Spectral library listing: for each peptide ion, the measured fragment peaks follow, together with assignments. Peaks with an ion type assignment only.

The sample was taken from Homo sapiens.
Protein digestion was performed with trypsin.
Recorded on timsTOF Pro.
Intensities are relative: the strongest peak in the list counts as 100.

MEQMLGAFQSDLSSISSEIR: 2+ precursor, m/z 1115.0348
260.108 | 11 int(QM); 288.207 | 15 y2; 389.151 | 60 b3; 504.279 | 9 y4; 520.190 | 36 b4
591.311 | 76 y5; 633.276 | 100 b5; 704.388 | 17 y6; 743.320 | 10 b7-H2O; 761.332 | 41 b7
791.432 | 21 y7; 855.455 | 9 y16++; 878.468 | 18 y8; 880.405 | 11 a8; 908.406 | 26 b8
920.959 | 7 y17++; 976.492 | 6 y18-NH3++; 991.542 | 22 y9; 1036.447 | 8 b9; 1106.023 | 15 parent-H2O++
1106.566 | 7 y10; 1193.600 | 34 y11; 1321.649 | 34 y12; 1468.726 | 8 y13; 1469.727 | 12 y13 isotope
1596.769 | 19 y15; 1621.734 | 7 b15-NH3; 1638.750 | 7 b15
Probability: 99%

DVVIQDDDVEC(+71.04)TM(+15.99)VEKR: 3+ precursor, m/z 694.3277
314.174 | 69 b3; 468.233 | 17 y7-H2O++; 474.151 | 26 int(QDDD); 477.236 | 14 y7++; 531.324 | 23 y4
532.747 | 15 y8-H2O++; 541.761 | 12 y8++; 614.367 | 29 y5-CH4SO; 678.363 | 15 y5; 706.307 | 20 y11++
763.827 | 22 y12++; 764.335 | 33 y12++ isotope; 779.412 | 23 y6; 818.841 | 17 y13-H2O++; 819.347 | 100 y13-NH3++
827.861 | 65 y13++; 884.396 | 71 y14++; 933.931 | 44 y15++; 953.458 | 56 y7; 1018.500 | 14 y8-CH4SO
1082.491 | 35 y8
Probability: 99%

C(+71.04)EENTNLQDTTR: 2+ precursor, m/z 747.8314
276.104 | 27 a2; 276.165 | 8 y2; 304.097 | 45 b2; 377.214 | 21 y3; 433.138 | 46 b3
492.243 | 61 y4; 519.190 | 8 a4; 547.184 | 29 b4; 603.272 | 6 y5-NH3; 620.300 | 100 y5
630.221 | 12 b5-H2O; 631.207 | 10 b5-NH3; 648.229 | 26 b5; 733.385 | 59 y6; 738.825 | 30 parent-H2O++
739.318 | 64 parent-NH3++; 745.253 | 7 b6-NH3; 847.427 | 54 y7; 858.328 | 8 b7-NH3; 859.331 | 9 b7-NH3 isotope
875.361 | 11 b7; 948.475 | 58 y8; 986.382 | 8 b8-NH3; 1044.511 | 6 y9-H2O; 1062.516 | 69 y9
1174.542 | 15 y10-NH3; 1191.553 | 51 y10; 1320.603 | 15 y11
Probability: 99%